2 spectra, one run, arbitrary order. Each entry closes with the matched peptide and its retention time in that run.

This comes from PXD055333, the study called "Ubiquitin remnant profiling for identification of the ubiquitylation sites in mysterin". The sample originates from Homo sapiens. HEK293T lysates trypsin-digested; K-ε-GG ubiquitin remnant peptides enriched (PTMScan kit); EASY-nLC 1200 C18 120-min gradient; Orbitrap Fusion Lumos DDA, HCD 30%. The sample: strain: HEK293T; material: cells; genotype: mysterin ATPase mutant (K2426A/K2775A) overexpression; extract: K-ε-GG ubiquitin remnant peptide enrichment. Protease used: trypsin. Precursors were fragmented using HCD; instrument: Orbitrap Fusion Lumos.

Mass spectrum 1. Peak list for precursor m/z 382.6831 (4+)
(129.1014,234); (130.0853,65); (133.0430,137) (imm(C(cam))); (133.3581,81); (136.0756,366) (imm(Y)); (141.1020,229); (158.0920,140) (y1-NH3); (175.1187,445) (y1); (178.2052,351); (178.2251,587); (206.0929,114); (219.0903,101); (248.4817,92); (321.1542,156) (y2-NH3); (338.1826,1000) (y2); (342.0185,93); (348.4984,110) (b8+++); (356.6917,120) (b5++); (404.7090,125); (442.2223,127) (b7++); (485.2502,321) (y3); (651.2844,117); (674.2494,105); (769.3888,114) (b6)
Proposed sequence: K[+114.0429]TRPDGNC[+57.0215]FYR
Est. probability: 0.99
Eluted at 37.4 min

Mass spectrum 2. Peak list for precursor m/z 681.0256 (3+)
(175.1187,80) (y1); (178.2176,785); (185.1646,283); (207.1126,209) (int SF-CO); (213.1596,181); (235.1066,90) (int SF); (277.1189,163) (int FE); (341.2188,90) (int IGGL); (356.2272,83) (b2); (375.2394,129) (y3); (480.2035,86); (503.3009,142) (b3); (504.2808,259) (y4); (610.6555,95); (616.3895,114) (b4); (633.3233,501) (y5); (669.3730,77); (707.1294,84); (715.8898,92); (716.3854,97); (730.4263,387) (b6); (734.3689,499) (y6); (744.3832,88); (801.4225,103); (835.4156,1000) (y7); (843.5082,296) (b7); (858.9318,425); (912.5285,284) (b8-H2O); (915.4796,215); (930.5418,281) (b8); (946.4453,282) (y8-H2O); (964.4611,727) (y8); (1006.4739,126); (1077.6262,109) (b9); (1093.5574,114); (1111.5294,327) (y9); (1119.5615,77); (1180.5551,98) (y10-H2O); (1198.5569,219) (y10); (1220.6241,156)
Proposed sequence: K[+114.0429]LFIGGLSFETTEESLR
Est. probability: 0.99
Eluted at 81.3 min